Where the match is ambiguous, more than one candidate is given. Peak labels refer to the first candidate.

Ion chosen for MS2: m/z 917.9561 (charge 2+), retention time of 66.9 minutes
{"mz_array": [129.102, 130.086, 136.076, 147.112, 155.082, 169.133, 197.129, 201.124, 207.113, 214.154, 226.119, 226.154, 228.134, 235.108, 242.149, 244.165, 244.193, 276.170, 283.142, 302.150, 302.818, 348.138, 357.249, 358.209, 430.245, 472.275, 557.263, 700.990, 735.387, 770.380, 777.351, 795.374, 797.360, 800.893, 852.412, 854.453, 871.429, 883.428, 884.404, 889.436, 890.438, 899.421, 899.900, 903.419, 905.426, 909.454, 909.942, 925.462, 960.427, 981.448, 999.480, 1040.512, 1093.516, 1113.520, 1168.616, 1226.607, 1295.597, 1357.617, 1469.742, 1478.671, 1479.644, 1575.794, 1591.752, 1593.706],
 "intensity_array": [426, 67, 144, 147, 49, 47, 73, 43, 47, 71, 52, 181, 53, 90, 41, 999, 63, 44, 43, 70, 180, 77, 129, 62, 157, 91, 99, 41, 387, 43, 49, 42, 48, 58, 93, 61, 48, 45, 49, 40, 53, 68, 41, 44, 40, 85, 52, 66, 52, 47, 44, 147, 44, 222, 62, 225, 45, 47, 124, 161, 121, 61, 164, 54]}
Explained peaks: 147.112 [y1 +K]; 244.165 [y2 +P]; 357.249 [y3 +I]; 472.275 [y4 +D]; 854.453 [y8]; 1040.512 [y10 +GE]; 1168.616 [y11 +K]; 1469.742 [y14 +PGF]; 735.387 [y14++]; 800.893 [y15++ +M]; 235.108 [b2 +FS]; 795.374 [b7]; 852.412 [b8 +G]; 981.448 [b9 +E]; 1478.671 [b14]; 1591.752 [b15 +I]; 129.102 [y1-H2O]; 130.086 [y1-NH3]; 226.154 [y2-H2O]; 348.138 [b3-H2O]; 207.113 [a2]; 909.454 [parent-NH3++]; 155.082 [int(PG)]; 276.170 [int(FK)]; 302.150 [int(PGF)]; 430.245 [int(PGFK)]
First choice: FSMPGFKGEGPEVDIPK, probability 99%
Modified residues: none
Formula: C84H127N19O25S
Mass error: +0.3 ppm
Protein: AHNAK nucleoprotein (Ahnak, E9Q616)
Location: 1513-1529
Order not shown by the fragments: F1-S2, P4-F6, G10-V13

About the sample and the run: The biological material was derived from Mus musculus. The sample: strain: NRAS-mutated mouse melanoma cells; material: cultured melanoma cells; medium: HAM F-12 with 10% fetal bovine serum; extract: anti-ARAF immunoprecipitation, on-bead tryptic digest. For digestion, trypsin was used. Spectra were acquired by HCD fragmentation; the instrument was Q Exactive HF-X.